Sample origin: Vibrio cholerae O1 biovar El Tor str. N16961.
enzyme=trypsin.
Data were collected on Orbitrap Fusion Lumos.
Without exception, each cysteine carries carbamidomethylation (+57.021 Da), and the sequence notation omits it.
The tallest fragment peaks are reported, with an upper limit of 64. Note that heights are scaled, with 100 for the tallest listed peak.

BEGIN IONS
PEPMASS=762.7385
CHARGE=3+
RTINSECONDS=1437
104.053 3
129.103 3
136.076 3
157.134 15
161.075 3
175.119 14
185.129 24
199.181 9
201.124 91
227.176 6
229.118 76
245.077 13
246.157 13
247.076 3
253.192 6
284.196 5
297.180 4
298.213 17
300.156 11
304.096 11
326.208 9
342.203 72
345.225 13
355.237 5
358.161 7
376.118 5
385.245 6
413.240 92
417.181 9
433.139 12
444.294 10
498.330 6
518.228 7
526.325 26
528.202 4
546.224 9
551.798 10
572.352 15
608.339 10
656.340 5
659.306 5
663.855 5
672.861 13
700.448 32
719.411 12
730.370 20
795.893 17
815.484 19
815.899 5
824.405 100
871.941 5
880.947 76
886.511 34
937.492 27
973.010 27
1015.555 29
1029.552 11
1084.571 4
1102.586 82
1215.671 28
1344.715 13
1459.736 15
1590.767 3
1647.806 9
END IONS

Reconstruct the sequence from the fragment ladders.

The precursor's neutral mass is 2285.194 Da, given m/z 762.7385 and charge 3+.

y fragments, read from the C-terminus, starting with one water and one proton (19.018):
y1 175.119: +156.101 = R
y2 246.157: +71.038 = A
y3 345.225: +99.068 = V
y4 444.294: +99.069 = V
y5 572.352: +128.058 = Q
y6 700.448: +128.096 = K
y ion 886.511: +186.063 = tentatively W, or A + D, or E + G, order unknown
y ion 1015.555: +129.044 = E
y ion 1102.586: +87.031 = S
y ion 1215.671: +113.085 = L/I
y ion 1344.715: +129.044 = E
y ion 1459.736: +115.021 = D
y ion 1647.806: +188.070 = tentatively G + M, or S + T, order unknown
Last y -> MH+ (whole peptide): 638.39 = an open gap

The b ladder begins at 1.007 (a proton) and is read from the N-terminus:
b2 229.118: +228.111 = tentatively D + L/I, or E + V, or M + P, order unknown
b3 342.203: +113.085 = L/I
b4 413.240: +71.037 = A
b5 526.325: +113.085 = L/I

Joining the ladders at b 526.325 and y 1647.806: 113.08 = L/I

From these steps alone: <gap 228.111>LALL<gap 188.070>DELSE<gap 186.063>KQVVAR. Any L could be I.

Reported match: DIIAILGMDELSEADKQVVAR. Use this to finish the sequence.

- DI: calculated 228.111, observed 228.111
- GM: calculated 188.062, observed 188.070
- AD: calculated 186.064, observed 186.063
Peptide mass: 2285.194 Da (calculated).

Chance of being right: 0.99
Marked peaks: 824.405 = y15^2+, 413.240 = b4, 201.124 = a2, 1102.586 = y10, 229.118 = b2, 880.947 = y16^2+, 342.203 = b3, 886.511 = y8, 700.448 = y6, 1015.555 = y9, 1215.671 = y11, 937.492 = y17^2+, 973.010 = y18^2+, 526.325 = b5, 185.129 = IA internal, 730.370 = y13^2+, 795.893 = y14^2+, 298.213 = IIA internal, 1459.736 = y13, 572.352 = y5, 157.134 = IA-28 internal, 175.119 = y1, 345.225 = y3, 672.861 = y12^2+, 246.157 = y2, 245.077 = DE internal, 1344.715 = y12, 433.139 = GMDE internal, 1029.552 = y19^2+, 304.096 = GMD internal, 608.339 = y11^2+, 551.798 = y10^2+, 444.294 = y4, 1647.806 = y15, 199.181 = II-28 internal, 417.181 = LGMD internal, 358.161 = DEL internal, 227.176 = II internal, 498.330 = a5, 385.245 = a4, 815.899 = y15-17^2+, 663.855 = y12-18^2+, 284.196 = ILG internal, 871.941 = y16-18^2+, 376.118 = MDE internal, 355.237 = AILG internal, 1084.571 = y10-18, 104.053 = immonium M, 247.076 = MD internal